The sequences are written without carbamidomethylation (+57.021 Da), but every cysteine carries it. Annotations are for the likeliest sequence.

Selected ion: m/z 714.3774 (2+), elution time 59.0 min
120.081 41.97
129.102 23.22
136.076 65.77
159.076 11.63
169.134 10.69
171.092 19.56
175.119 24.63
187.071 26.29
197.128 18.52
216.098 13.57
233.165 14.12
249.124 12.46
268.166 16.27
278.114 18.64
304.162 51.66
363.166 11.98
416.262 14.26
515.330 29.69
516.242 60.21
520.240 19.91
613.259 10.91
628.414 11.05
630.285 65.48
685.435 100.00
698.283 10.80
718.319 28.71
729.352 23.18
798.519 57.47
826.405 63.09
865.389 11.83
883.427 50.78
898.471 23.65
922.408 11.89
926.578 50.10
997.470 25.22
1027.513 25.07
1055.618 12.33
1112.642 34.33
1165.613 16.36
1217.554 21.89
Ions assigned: [(159.08, "a(2)"), (175.12, "y(1)"), (187.07, "b(2)"), (416.26, "y(3)"), (515.33, "y(4)"), (628.41, "y(5)"), (685.44, "y(6)"), (798.52, "y(7)"), (926.58, "y(8)"), (1055.62, "y(9)"), (1112.64, "y(10)")]
First choice: GEEGEQLGIVQLR [very high]
Mods: none
Elemental formula: C60H102N18O22
Monoisotopic mass: 1426.7416 Da
Precursor error: -1.0 ppm
Matched intensity: 32%
Bond coverage: 10 of 12
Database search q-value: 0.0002
Specificity: one end was not made by the enzyme
Order not shown by the fragments: G1-E2, Q11-L12

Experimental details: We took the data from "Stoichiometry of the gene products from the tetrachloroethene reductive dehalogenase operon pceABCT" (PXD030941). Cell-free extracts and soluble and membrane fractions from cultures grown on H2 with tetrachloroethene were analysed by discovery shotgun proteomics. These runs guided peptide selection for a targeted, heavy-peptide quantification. The digest was prepared with trypsin. Analysis was carried out on Orbitrap Exploris 480.